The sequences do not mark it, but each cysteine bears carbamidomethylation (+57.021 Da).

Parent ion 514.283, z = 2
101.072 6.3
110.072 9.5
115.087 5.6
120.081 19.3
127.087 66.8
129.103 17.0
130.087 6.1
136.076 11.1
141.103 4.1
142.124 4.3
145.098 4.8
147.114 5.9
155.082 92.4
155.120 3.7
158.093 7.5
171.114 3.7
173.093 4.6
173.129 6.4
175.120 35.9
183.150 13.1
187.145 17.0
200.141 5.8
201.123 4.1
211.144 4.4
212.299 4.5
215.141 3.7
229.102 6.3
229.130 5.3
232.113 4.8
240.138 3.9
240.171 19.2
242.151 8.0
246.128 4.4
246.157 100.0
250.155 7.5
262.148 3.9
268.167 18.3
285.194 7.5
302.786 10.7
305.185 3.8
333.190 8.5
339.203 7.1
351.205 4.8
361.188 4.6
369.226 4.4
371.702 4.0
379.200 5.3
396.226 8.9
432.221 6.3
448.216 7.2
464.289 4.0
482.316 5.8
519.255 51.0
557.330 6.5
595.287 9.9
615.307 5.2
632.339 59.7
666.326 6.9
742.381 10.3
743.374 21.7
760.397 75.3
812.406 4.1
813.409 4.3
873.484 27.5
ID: GPIQLSADAR 0.99
Mods: none | Monoisotopic mass: 1026.5458 Da | Matched intensity: 74% | Bond coverage: 8 of 9 | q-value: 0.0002 | From protein: Microtubule-associated protein 6 (Map6, Q63560) | Residues: 202-211 | Measured neutral mass: 1026.551 Da
Peaks accounted for: 175.120 y_1, 246.157 y_2, 361.188 y_3, 432.221 y_4, 519.255 y_5, 632.339 y_6, 760.397 y_7, 873.484 y_8, 155.082 b_2, 268.167 b_3, 396.226 b_4, 158.093 y_1-NH3, 229.130 y_2-NH3, 615.307 y_6-NH3, 742.381 y_7-H2O, 743.374 y_7-NH3, 371.702 y_7-H2O++, 250.155 b_3-H2O, 379.200 b_4-NH3, 127.087 a_2, 240.171 a_3, 173.129 int(LS-CO), 183.150 int(PI-CO), 201.123 int(LS), 211.144 int(PI), 242.151 int(IQ), 339.203 int(PIQ), 101.072 immonium Q

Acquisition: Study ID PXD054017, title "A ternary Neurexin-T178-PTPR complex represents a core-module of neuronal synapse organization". Organisms in this study: Mus musculus and Rattus norvegicus. Protease for the digest: trypsin. For these spectra the fragmentation method was HCD.